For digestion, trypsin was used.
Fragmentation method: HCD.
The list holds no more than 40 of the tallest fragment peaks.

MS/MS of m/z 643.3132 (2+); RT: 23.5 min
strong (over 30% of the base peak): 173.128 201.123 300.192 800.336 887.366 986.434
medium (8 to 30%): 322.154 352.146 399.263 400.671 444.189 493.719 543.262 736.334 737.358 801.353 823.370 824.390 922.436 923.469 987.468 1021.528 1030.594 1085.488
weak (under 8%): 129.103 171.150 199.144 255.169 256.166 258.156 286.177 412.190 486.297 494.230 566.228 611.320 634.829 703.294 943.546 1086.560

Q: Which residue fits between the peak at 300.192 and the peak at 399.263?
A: Here the gap is 99.071, a match for valine (V) with its residue mass of 99.068.

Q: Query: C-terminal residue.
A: Arginine (R).

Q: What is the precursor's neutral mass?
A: 1284.612 Da, calculated as (m/z − 1.00728) × 2.

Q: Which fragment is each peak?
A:
y2 +M(+15.99)R	322.15
y4 +ED	566.23
y5 +H	703.29
y5^2	352.15
y6 +P	800.34
y6^2	400.67
y7 +S	887.37
y7^2	444.19
y8 +V	986.43
y8^2	493.72
y9 +V	1085.49
y9^2	543.26
b2 +SL	201.12
b3 +V	300.19
b4 +V	399.26
b5 +S	486.30
y2-CH4SO	258.16
y6-CH4SO	736.33
y7-CH4SO	823.37
y7-CH4SO^2	412.19
y8-CH4SO	922.44
a2	173.13
int(VV-CO)	171.15
int(VV)	199.14
int(VVS)	286.18

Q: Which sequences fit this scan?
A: SLVVSPHEDM(+15.99)R
Estimated confidence: confident

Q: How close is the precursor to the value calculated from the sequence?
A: Referenced to the computed m/z of 643.3139, the error is -1.1 ppm.

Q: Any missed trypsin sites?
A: None present.

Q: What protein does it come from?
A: Serine/threonine-protein kinase mTOR (MTOR, P42345), residues 1641 to 1651.